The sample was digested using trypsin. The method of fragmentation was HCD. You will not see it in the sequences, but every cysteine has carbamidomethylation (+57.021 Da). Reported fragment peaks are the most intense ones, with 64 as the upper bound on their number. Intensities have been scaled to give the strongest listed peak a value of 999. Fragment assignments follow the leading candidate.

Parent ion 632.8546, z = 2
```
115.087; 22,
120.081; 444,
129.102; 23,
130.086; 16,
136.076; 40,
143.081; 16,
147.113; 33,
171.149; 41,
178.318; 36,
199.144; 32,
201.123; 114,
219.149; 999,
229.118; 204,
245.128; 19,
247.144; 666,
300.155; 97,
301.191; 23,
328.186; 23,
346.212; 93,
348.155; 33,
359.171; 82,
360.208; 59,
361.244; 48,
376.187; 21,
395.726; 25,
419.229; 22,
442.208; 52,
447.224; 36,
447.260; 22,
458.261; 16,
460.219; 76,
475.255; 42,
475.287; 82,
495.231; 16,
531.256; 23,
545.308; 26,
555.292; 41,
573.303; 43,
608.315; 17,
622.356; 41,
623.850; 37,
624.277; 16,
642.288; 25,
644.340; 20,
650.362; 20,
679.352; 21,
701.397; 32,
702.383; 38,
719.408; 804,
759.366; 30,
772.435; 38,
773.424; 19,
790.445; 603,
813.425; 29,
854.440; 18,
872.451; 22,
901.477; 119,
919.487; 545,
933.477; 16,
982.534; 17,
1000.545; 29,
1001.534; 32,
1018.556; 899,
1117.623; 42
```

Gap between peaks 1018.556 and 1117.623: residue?
The spacing of 99.067 matches valine (V), whose residue mass is 99.068.

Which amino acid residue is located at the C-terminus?
Lysine, K.

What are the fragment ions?
147.113 (y1), 361.244 (y3), 475.287 (y4), 622.356 (y5), 719.408 (y6), 360.208 (y6(2+)), 790.445 (y7), 395.726 (y7(2+)), 919.487 (y8), 1018.556 (y9), 1117.623 (y10), 247.144 (b2), 346.212 (b3), 475.255 (b4), 129.102 (y1-18), 130.086 (y1-17), 458.261 (y4-17), 701.397 (y6-18), 702.383 (y6-17), 772.435 (y7-18), 773.424 (y7-17), 901.477 (y8-18), 1000.545 (y9-18), 1001.534 (y9-17), 219.149 (a2), 447.260 (a4), 623.850 (p-18(2+)), 171.149 (VV-28 internal), 199.144 (VV internal), 201.123 (VE-28 internal), 229.118 (VE internal), 245.128 (PF internal), 300.155 (VEA internal), 328.186 (VVE internal), 359.171 (PFN internal), 460.219 (PFNT internal), 573.303 (PFNTL internal), 120.081 (immonium F)

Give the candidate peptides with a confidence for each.
FVVEAPFNTLK
Certainty: 90%
Runners-up: none in contention